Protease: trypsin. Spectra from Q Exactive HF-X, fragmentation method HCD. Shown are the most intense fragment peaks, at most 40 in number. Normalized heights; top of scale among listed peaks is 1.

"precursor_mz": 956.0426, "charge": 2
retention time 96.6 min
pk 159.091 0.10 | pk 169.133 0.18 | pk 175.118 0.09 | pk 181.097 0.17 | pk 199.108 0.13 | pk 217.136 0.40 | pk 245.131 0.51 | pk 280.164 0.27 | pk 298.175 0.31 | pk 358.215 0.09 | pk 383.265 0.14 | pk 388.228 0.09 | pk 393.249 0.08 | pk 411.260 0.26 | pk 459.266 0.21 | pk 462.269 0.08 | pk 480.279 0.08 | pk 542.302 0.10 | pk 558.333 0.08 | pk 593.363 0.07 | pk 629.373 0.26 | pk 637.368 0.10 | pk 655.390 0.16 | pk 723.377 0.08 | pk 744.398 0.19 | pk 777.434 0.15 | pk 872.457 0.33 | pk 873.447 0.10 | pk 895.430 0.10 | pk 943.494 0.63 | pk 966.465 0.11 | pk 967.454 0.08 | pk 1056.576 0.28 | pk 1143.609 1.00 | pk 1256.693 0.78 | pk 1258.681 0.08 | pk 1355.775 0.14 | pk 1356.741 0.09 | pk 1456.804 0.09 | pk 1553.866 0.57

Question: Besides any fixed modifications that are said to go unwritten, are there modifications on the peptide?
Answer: None to report.

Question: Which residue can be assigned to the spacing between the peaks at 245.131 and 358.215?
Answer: gap=113.084; residue=leucine or isoleucine (L/I); residue mass=113.084

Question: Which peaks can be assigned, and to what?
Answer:
175.118  y1 +R
388.228  y3 +NV
459.266  y4 +A
558.333  y5 +V
629.373  y6 +A
744.398  y7 +D
872.457  y8 +Q
943.494  y9 +A
1056.576  y10 +L
1143.609  y11 +S
1256.693  y12 +I
1456.804  y14 +TV
1553.866  y15 +P
777.434  y15(2+)
245.131  b2 +LM
358.215  b3 +L
655.390  b6 +PTV
637.368  b6-H2O
217.136  a2
181.097  int. PT-H2O
199.108  int. PT
280.164  int. PTV-H2O
298.175  int. PTV
411.260  int. LPTV

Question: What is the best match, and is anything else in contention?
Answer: LMLPTVISLAQDAVANVR
P(correct): 99%

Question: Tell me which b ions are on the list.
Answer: b2, b3 and b6.

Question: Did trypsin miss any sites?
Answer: Missed cleavages: none.